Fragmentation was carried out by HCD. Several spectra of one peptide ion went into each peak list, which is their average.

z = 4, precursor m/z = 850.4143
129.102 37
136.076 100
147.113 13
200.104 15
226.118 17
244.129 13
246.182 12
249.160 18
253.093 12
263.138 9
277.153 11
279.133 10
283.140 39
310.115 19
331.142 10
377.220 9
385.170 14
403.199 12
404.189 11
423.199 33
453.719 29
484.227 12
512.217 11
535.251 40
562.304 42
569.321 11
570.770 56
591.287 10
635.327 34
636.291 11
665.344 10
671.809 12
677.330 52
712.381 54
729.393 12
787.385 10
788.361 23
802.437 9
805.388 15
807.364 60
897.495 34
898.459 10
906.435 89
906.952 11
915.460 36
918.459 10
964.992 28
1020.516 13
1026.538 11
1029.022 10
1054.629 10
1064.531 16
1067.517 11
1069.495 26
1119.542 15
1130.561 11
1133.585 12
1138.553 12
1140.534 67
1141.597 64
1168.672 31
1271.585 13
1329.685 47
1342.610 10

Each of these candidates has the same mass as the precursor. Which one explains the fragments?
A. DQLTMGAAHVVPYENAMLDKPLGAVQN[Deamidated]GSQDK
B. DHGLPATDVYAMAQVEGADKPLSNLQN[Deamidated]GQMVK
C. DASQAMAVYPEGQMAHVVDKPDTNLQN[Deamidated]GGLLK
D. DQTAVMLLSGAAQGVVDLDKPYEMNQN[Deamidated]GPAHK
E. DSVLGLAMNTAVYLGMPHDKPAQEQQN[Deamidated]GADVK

Pick B, DHGLPATDVYAMAQVEGADKPLSNLQN[Deamidated]GQMVK. Matched b and y fragment ions: 6 for A, 31 for B, 1 for C, 2 for D and 4 for E.

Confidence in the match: 99%
Fragment annotation: 129.102 -> y1-H2O, 136.076 -> Imm-Y, 147.113 -> y1, 200.104 -> int(AQ), 244.129 -> int(DK), 246.182 -> y2, 253.093 -> b2, 263.138 -> int(VY), 310.115 -> b3, 331.142 -> int(MAQ), 377.220 -> y3, 385.170 -> int(PATD), 403.199 -> y7(2+), 404.189 -> b8(2+), 423.199 -> b4, 453.719 -> b9(2+), 535.251 -> b10(2+), 562.304 -> y5, 570.770 -> b11(2+), 591.287 -> b6, 636.291 -> b12(2+), 665.344 -> y12(2+), 671.809 -> b13(2+), 677.330 -> y6, 729.393 -> y13(2+), 787.385 -> y30(4+), 788.361 -> y7-NH3, 805.388 -> y7, 807.364 -> b8, 906.435 -> b9, 906.952 -> y17-NH3(2+), 915.460 -> y17(2+), 964.992 -> y18(2+), 1020.516 -> y19-NH3(2+), 1029.022 -> y19(2+), 1064.531 -> y20(2+), 1069.495 -> b10, 1119.542 -> y10, 1140.534 -> b11, 1271.585 -> b12, 1329.685 -> y12, 1342.610 -> b13